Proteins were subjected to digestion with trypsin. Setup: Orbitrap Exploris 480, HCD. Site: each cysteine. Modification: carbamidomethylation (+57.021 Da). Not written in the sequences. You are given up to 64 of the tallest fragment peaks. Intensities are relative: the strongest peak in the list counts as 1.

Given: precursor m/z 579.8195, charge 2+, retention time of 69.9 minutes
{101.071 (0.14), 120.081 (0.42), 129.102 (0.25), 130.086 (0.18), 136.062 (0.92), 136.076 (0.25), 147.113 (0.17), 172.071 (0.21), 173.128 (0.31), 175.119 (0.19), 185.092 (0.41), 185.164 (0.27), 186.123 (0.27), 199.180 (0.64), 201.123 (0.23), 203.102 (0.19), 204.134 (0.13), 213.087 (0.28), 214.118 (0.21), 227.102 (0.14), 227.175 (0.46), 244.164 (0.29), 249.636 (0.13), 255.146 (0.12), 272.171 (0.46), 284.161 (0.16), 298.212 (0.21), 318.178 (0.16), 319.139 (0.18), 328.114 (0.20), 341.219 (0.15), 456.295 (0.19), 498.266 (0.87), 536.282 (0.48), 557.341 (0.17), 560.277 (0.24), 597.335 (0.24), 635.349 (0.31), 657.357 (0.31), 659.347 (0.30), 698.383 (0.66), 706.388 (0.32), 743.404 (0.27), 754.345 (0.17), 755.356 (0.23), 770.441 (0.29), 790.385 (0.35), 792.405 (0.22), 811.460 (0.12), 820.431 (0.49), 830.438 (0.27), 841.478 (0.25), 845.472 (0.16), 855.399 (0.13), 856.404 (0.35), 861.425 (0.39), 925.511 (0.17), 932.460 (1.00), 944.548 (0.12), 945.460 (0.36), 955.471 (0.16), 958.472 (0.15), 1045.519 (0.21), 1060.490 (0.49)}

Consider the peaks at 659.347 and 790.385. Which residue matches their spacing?
Gap of 131.038 observed, consistent with residue mass 131.040 for methionine (M).

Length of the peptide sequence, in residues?
It contains 11 residues.

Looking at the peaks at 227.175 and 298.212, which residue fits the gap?
The difference is 71.037, which corresponds to alanine (A), residue mass 71.037.

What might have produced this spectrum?
ILAAMVEQAGR (0.99)

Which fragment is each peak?
101.071 = imm. Q | 175.119 = y1 | 199.180 = a2 | 227.175 = b2 | 298.212 = b3 | 560.277 = y5 | 659.347 = y6 | 790.385 = y7 | 861.425 = y8 | 932.460 = y9
Probable co-eluting peptide: GNFAIANVEPK (2+), giving 147.113 = y1 | 172.071 = b2 | 244.164 = y2 | 319.139 = b3 | 657.357 = y6 | 770.441 = y7 | 841.478 = y8